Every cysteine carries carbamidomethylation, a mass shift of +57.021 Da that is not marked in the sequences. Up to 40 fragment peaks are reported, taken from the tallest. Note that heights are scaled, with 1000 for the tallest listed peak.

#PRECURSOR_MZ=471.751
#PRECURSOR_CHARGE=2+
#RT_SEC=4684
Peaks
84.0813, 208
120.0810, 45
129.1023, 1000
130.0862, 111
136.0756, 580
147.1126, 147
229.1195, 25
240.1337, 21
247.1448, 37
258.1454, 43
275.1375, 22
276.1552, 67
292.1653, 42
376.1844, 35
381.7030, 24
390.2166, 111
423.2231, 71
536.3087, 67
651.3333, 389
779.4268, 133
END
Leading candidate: YKDLFEK (0.99)
PTMs: none
Molecular formula: C45H67N9O13
Theoretical neutral mass: 941.4858 Da
Explained intensity: 98%
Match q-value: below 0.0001
Protein match: Dihydrolipoyllysine-residue succinyltransferase component of 2-oxoglutarate dehydrogenase complex (sucB, Q88FB0)
Location: 221-227
Protein's organism: Pseudomonas putida
Assigned peaks: y1+ +K 147.1126, y2+ +E 276.1552, y3+ +F 423.2231, y4+ +L 536.3087, y5+ +D 651.3333, y6+ +K 779.4268, y6++ 390.2166, b2+ +YK 292.1653, y1-H2O+ 129.1023, y1-NH3+ 130.0862, y2-H2O+ 258.1454, y6-NH3++ 381.7030, b2-NH3+ 275.1375, internal DL 229.1195, internal DLF 376.1844, imm K-NH3 84.0813, imm F 120.0810, imm Y 136.0756

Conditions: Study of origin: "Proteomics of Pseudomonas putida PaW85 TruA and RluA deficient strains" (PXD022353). Sample organism: Pseudomonas putida KT2440. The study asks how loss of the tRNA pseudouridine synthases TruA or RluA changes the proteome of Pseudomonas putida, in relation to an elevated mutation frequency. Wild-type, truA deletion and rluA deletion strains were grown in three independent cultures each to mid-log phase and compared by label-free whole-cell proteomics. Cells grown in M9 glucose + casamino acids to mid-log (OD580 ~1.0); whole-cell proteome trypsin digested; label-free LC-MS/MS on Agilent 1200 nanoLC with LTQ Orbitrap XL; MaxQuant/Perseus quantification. Experimental condition: strain: PaW85 (KT2440 isogenic); material: whole cells; genotype: rluA deletion; medium: M9 glucose + casamino acids; time: mid-log phase. Protease: trypsin. The spectra were recorded on LTQ Orbitrap XL.